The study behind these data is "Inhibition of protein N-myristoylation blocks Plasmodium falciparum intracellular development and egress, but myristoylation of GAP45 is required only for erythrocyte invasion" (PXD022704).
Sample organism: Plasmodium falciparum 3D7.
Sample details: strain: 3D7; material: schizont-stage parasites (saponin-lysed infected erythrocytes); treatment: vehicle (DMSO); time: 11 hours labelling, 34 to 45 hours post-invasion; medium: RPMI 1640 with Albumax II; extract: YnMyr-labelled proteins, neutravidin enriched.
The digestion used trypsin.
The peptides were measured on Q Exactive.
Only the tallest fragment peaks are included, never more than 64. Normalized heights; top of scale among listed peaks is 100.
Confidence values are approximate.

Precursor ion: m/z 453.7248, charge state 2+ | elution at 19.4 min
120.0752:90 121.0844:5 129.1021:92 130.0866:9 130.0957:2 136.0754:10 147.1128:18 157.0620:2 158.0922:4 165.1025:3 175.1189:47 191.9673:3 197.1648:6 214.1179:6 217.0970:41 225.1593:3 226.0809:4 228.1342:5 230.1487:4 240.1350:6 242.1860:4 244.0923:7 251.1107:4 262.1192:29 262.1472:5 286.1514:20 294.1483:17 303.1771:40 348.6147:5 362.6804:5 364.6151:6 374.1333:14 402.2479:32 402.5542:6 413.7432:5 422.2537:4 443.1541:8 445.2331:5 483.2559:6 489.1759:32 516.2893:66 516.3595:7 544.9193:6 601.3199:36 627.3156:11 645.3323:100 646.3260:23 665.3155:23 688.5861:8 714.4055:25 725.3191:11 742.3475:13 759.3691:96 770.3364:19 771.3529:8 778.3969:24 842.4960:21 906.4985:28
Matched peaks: 175.1189 = y1, 303.1771 = y2, 402.2479 = y3, 516.2893 = y4, 645.3323 = y5, 759.3691 = y6, 262.1192 = b2, 158.0922 = y1-NH3, 286.1514 = y2-NH3, 627.3156 = y5-H2O, 742.3475 = y6-NH3, 374.1333 = b3-NH3, 214.1179 = int. NV, 226.0809 = int. NE-H2O, 228.1342 = int. VQ, 244.0923 = int. NE
Peptide call: FNENVQR, near certain, 99%
Modified residues: none
Formula: C38H59N13O13
Mass error: -0.5 ppm
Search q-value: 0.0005
From protein: Sel1 repeat-containing protein, putative (PF3D7_0204100, Q9TY98)
Protein positions: 1809-1815
Organism: Plasmodium falciparum